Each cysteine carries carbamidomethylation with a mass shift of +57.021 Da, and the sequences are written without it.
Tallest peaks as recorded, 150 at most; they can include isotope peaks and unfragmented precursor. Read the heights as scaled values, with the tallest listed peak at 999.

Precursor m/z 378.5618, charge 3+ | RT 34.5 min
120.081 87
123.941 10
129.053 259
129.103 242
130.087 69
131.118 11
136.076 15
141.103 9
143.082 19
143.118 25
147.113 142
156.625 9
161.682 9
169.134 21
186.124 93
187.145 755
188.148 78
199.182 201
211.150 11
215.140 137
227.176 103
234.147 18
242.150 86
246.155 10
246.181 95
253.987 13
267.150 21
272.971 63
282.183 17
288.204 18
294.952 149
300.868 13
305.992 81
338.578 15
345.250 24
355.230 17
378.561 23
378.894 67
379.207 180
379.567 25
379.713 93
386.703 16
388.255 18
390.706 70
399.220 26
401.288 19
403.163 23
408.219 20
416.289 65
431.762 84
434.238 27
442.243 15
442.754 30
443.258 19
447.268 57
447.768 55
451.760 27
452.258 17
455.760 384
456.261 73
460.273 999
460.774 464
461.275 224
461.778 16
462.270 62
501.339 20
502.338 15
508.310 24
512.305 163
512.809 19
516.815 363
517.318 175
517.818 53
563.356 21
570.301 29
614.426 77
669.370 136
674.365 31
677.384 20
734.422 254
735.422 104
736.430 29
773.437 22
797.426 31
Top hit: TLGKGNFAVVK [80%]; TIGKGNFAVVK [20%]
I/L variants: identical fragment masses.
Precursor neutral mass: 1132.664 Da
Peaks accounted for, taking the likeliest candidate: 120.08 imm. F, 129.10 y_1-H2O, 130.09 y_1-NH3, 147.11 y_1, 186.12 int. GK, 187.15 a_2, 188.15 a_2 iso1, 215.14 b_2, 246.18 y_2, 282.18 y_5^2+, 345.25 y_3, 378.56 parent^3+, 386.70 b_8-NH3^2+, 416.29 y_4, 431.76 y_8^2+, 451.76 y_9-NH3^2+, 452.26 y_9-NH3^2+ iso1, 460.27 y_9^2+, 460.77 y_9^2+ iso1, 461.28 y_9^2+ iso2, 461.78 y_9^2+ iso3, 516.82 y_10^2+, 517.32 y_10^2+ iso1, 517.82 y_10^2+ iso2, 563.36 y_5, 734.42 y_7, 735.42 y_7 iso1, 736.43 y_7 iso2

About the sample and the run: Sample organism: Homo sapiens. Protein digestion was performed with trypsin. The experiment used HCD for fragmentation.